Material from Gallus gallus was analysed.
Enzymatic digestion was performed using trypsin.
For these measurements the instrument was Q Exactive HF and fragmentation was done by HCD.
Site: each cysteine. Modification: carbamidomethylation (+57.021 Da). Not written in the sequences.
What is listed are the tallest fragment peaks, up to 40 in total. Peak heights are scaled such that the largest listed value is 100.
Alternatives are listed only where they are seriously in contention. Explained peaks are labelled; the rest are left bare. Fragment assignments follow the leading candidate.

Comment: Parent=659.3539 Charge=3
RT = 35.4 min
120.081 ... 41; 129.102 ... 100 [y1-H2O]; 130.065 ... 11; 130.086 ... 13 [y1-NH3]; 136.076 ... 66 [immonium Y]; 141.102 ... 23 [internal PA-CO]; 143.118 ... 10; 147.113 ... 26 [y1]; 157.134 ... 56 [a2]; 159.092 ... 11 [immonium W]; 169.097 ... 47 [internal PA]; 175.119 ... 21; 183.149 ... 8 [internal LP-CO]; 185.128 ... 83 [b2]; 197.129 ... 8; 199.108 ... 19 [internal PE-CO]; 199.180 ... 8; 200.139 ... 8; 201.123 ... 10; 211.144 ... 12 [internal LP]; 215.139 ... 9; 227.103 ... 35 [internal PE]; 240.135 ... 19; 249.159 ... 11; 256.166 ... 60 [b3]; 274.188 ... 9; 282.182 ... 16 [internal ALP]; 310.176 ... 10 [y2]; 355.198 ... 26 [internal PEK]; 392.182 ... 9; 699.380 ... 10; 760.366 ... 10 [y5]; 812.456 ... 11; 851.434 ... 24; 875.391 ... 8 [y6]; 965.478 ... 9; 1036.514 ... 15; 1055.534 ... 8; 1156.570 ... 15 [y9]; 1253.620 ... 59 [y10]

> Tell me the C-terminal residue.
Residue: lysine (K).

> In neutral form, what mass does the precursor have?
1975.040 Da, calculated as (m/z − 1.00728) × 3.

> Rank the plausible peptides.
LAALPEKPPAIDWTYYK 99%

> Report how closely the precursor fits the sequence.
The calculated m/z is 659.3558, so the error is -2.8 ppm.

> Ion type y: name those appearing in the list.
y1, y2, y5, y6, y9 and y10.

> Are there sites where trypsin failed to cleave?
No missed cleavages.

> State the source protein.
ATP synthase subunit d, mitochondrial (ATP5H, E1C658), residues 42 to 58.